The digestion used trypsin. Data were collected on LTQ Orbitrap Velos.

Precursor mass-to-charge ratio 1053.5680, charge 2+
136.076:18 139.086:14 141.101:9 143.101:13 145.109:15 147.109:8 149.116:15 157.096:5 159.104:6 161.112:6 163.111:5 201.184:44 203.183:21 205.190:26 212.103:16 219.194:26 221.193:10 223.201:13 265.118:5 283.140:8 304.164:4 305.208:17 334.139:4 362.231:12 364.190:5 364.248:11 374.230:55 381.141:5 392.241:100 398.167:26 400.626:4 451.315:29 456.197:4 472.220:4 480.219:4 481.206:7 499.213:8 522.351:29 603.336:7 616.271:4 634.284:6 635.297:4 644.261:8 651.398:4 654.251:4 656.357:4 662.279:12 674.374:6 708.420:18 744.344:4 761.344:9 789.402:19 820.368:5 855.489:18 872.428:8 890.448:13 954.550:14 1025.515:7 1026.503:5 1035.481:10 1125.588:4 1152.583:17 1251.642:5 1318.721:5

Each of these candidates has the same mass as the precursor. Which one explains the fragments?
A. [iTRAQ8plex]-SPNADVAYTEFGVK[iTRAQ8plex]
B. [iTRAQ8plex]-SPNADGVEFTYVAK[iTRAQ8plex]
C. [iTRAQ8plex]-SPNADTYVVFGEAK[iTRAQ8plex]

[iTRAQ8plex]-SPNADTYVVFGEAK[iTRAQ8plex] (C). Matched ions (b and y): 5 for A, 6 for B and 13 for C.

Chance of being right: 0.99
Peak annotations: Imm-Y 136.076, int(PNA) 283.140, int(VFG) 304.164, int(FGE) 334.139, a1 364.248, b1 392.241, int(PNAD) 398.167, y1 451.315, int(PNADT) 499.213, y2 522.351, b3 603.336, y3 651.398, b4-H2O 656.357, int(PNADTY) 662.279, b4 674.374, y4 708.420, b5 789.402, y5 855.489, b6-H2O 872.428, b6 890.448, y6 954.550, b7-H2O 1035.481, b8 1152.583, b9 1251.642